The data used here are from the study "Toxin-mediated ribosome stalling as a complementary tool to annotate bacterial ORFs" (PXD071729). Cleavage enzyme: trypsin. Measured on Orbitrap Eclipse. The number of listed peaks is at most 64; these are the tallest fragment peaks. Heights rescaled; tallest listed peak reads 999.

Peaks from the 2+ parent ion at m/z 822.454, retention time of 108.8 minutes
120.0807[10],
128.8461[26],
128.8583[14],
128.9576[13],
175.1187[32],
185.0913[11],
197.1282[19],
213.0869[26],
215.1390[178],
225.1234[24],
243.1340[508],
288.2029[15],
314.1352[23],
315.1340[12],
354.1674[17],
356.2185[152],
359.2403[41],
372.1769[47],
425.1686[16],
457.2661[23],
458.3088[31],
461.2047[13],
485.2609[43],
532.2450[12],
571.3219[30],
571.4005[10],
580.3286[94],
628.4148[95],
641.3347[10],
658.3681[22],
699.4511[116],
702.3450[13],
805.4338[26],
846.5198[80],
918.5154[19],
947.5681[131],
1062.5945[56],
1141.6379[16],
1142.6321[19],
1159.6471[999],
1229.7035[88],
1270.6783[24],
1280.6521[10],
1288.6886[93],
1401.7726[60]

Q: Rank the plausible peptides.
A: IELEPDTFAGLVALR (99%)

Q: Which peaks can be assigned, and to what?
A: y1+ = 175.12, y2+ = 288.20, y3+ = 359.24, y4+ = 458.31, y6+ = 628.41, y7+ = 699.45, y8+ = 846.52, y9+ = 947.57, y10+ = 1062.59, y11+ = 1159.65, y11++ = 580.33, y12+ = 1288.69, y13+ = 1401.77, b2+ = 243.13, b3+ = 356.22, b4+ = 485.26, y11-H2O+ = 1141.64, y11-H2O++ = 571.32, y12-H2O+ = 1270.68, b2-H2O+ = 225.12, a2+ = 215.14, a4+ = 457.27, int(PD-CO) = 185.09, int(PD) = 213.09, int(PDT) = 314.14, int(ELE-H2O) = 354.17, int(ELE) = 372.18, int(PDTF) = 461.20, imm F = 120.08, y11-H2O+ 13C = 1142.63
Probable co-eluting peptide: DAQTPTLLFPFAAPR/2 at m/z 822.94, with y6+ = 658.37, y7+ = 805.43, y8+ = 918.52, y11+ = 1229.70